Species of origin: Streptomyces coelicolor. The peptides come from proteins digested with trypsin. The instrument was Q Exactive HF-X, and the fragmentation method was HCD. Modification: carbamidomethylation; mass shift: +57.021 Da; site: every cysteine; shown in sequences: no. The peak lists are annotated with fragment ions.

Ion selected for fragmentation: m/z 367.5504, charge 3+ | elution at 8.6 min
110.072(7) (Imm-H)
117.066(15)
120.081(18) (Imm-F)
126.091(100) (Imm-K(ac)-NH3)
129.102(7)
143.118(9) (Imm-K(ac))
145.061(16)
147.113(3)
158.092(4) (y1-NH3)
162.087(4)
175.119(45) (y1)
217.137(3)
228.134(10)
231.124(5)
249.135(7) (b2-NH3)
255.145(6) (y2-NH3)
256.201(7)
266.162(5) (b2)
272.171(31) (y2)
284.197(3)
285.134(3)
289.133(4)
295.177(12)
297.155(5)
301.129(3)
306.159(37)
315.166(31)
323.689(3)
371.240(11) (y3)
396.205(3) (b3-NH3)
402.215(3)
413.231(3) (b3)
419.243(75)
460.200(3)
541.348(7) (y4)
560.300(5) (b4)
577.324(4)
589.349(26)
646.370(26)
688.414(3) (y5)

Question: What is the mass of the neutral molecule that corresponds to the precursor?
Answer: Mass (neutral) 1099.629 Da, computed as (m/z − 1.00728) × 3.

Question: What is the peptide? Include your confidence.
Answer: KHFFK[Acetyl]VPR
Estimated confidence: 99%

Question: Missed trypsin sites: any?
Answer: Count: 1. Location: after K1.

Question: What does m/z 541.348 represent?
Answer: m/z 541.348 is labelled y4, which refers to the last 4 residues (KVPR), charge 1+.